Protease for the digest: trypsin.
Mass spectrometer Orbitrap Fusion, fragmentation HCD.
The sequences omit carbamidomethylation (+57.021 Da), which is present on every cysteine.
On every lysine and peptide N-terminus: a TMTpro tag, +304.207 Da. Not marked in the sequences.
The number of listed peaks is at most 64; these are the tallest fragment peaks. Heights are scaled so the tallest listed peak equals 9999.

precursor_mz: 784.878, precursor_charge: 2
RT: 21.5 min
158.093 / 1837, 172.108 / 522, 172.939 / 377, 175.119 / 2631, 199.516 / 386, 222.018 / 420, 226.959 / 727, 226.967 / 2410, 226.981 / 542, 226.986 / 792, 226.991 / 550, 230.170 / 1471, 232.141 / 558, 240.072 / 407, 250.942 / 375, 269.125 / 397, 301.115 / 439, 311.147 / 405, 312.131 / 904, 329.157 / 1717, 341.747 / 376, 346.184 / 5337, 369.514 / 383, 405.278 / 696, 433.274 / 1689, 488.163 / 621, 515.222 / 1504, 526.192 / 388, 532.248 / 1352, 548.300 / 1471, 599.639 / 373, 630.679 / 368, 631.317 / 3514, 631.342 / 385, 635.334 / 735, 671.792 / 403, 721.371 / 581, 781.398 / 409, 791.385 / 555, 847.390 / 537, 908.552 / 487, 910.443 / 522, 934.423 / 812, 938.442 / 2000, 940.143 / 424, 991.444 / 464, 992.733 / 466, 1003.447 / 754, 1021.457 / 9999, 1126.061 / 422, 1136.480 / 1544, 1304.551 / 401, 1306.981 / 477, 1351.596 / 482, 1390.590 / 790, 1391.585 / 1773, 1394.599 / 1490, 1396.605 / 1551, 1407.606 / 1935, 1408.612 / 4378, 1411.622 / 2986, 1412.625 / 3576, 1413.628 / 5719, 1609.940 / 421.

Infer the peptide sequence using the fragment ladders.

Converting the precursor at m/z 784.878 (2+) to neutral mass gives 1567.741 Da.

y ions: C-terminus first, starting mass water plus a proton (19.018):
y1 175.119: +156.101 = R
y2 232.141: +57.022 = G
y3 346.184: +114.043 = N
y? 532.248: +186.064 = possibly W, or A + D, or E + G (order not shown)
y? 631.317: +99.069 = V
y? 847.390: +216.073 = possibly D + T, or E + S (order not shown)
y? 934.423: +87.033 = S
y? 1021.457: +87.034 = S
y? 1136.480: +115.023 = D
Whole peptide (MH+) minus the last y ion: 432.27 = Q with the terminal +304.21

From the N-terminus, the b series, with one proton (1.007) as its origin:
b1 433.274: +432.267 = Q with the terminal +304.21
b2 548.300: +115.026 = D
b3 635.334: +87.034 = S
b? 938.442: +303.108 = an unresolved gap

Combined: QDSS[216.073]V[186.064]NGR. These steps give only the mass of each gap.

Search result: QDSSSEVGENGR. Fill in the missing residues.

216.073 = SE (calculated 216.075)
186.064 = GE (calculated 186.064)
Total: 1567.740 Da calculated, 1567.741 Da from the precursor.

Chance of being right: 99%
Fragment ions: y10 = 1021.457 | y3 = 346.184 | y6 = 631.317 | y1 = 175.119 | b6 = 938.442 | y1-NH3 = 158.093 | y3-NH3 = 329.157 | b1 = 433.274 | y11 = 1136.480 | y5-NH3 = 515.222 | b2 = 548.300 | y5 = 532.248 | y9 = 934.423 | y10-H2O = 1003.447 | b3 = 635.334 | a1 = 405.278 | y2 = 232.141 | b5-H2O = 791.385 | y8 = 847.390 | a6 = 910.443 | internal-GEN = 301.115